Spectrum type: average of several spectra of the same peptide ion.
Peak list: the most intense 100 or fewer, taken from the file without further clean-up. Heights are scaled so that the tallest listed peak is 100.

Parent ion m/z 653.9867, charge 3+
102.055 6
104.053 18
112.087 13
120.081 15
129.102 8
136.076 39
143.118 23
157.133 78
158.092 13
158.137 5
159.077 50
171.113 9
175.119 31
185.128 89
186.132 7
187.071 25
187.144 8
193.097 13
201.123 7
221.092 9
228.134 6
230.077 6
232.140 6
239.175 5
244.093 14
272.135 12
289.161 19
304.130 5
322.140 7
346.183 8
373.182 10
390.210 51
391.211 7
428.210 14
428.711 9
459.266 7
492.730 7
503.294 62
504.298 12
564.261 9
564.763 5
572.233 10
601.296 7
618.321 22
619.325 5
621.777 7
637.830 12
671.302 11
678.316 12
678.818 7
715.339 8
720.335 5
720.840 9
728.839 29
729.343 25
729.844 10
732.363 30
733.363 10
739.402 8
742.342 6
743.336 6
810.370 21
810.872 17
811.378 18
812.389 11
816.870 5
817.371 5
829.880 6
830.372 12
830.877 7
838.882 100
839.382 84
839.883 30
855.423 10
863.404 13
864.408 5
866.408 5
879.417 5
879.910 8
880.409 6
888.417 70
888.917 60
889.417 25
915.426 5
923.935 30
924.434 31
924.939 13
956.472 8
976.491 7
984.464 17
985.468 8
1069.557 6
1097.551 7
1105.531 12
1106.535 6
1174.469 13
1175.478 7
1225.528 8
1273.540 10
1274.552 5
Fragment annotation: 175.119 -> y1 +R | 232.140 -> y2 +G | 289.161 -> y3 +G | 390.210 -> y4 +T | 503.294 -> y5 +I | 618.321 -> y6 +D | 732.363 -> y7 +N | 863.404 -> y8 +M | 976.491 -> y9 +L | 1105.531 -> y10 +E | 621.777 -> y11^2 +D(na) | 678.316 -> y12^2 +L | 728.839 -> y13^2 +T | 810.370 -> y14^2 +Y | 838.882 -> y15^2 +G | 888.417 -> y16^2 +V | 923.935 -> y17^2 +A | 185.128 -> b2 +LA | 855.423 -> b8 | 984.464 -> b9 +E | 1097.551 -> b10 +L | 158.092 -> y1-17 | 272.135 -> y3-17 | 373.182 -> y4-17 | 601.296 -> y6-17 | 715.339 -> y7-17 | 829.880 -> y15-18^2 | 830.372 -> y15-17^2 | 879.417 -> y16-18^2 | 879.910 -> y16-17^2 | 915.426 -> y17-17^2 | 157.133 -> a2 | 956.472 -> a9 | 1069.557 -> a10 | 143.118 -> internal-AV-28 | 159.077 -> internal-TG | 171.113 -> internal-AV | 193.097 -> internal-GY-28 | 221.092 -> internal-GY | 228.134 -> internal-AVG | 230.077 -> internal-ND | 304.130 -> internal-GYT-18 | 322.140 -> internal-GYT | 102.055 -> Imm-E | 104.053 -> Imm-M | 112.087 -> Imm-R-17 | 136.076 -> Imm-Y | 158.137 -> a2 13C | 186.132 -> b2 13C | 391.211 -> y4 13C | 504.298 -> y5 13C | 619.325 -> y6 13C | 678.818 -> y12^2 13C | 729.343 -> y13^2 13C | 729.844 -> y13^2 13C2 | 733.363 -> y7 13C | 810.872 -> y14^2 13C | 811.378 -> y14^2 13C2 | 830.877 -> y15-17^2 13C | 839.382 -> y15^2 13C | 839.883 -> y15^2 13C2 | 864.408 -> y8 13C | 880.409 -> y16-17^2 13C | 888.917 -> y16^2 13C | 889.417 -> y16^2 13C2 | 924.434 -> y17^2 13C | 924.939 -> y17^2 13C2 | 985.468 -> b9 13C | 1106.535 -> y10 13C
Peptide candidates:
  LAVGYTLDELMNDITGGR with a sodium ion in place of a proton (+21.982 Da); the site is not settled (near certain)
From protein: Carbamoyl phosphate synthase large chain (carB, P00968) | Residues: 326-343 | Protein's organism: Escherichia coli

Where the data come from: Organism of origin: Escherichia coli. For these spectra the fragmentation method was HCD.